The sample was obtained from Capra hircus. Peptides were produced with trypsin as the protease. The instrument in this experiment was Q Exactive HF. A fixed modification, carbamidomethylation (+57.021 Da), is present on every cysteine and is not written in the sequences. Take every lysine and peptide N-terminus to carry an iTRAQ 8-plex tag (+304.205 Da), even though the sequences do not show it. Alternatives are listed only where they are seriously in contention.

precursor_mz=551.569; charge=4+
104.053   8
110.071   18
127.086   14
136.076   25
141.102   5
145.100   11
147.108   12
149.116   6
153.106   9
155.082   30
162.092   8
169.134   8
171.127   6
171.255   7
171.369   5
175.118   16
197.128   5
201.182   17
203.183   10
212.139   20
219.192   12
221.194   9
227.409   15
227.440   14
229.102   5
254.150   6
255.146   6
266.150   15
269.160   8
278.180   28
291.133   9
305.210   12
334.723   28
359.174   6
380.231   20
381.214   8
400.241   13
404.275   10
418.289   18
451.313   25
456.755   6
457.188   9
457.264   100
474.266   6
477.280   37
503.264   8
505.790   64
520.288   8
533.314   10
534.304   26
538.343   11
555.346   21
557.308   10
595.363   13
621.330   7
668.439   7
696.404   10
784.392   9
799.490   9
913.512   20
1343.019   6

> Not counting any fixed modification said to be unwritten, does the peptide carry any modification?
No.

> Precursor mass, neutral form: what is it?
Computed: 2202.247 Da. Method: (m/z − 1.00728) × 4.

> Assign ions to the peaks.
* 457.264 = b5++
* 505.790 = b6++
* 155.082 = internal-PG
* 278.180 = b2++
* 334.723 = b3++
* 451.313 = y1+
* 555.346 = b2+
* 913.512 = b5+
* 110.071 = imm. H
* 418.289 = b1+
* 127.086 = internal-PG-CO
* 595.363 = y3+
* 400.241 = b4++
* 305.210 = intact tag
* 538.343 = y2+
* 696.404 = y4+
* 799.490 = b4+
* 104.053 = imm. M
* 169.134 = internal-VP-CO
* 668.439 = b3+
* 359.174 = internal-LMN
* 254.150 = internal-VPG
* 197.128 = internal-VP
* 229.102 = internal-PM

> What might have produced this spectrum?
1. IHLMNPMVPGLTGSK, firm, 99%

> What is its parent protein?
Tyrosine--tRNA ligase (YARS1, A0A452EL91), residues 208 to 222 (shared; other genes: 1).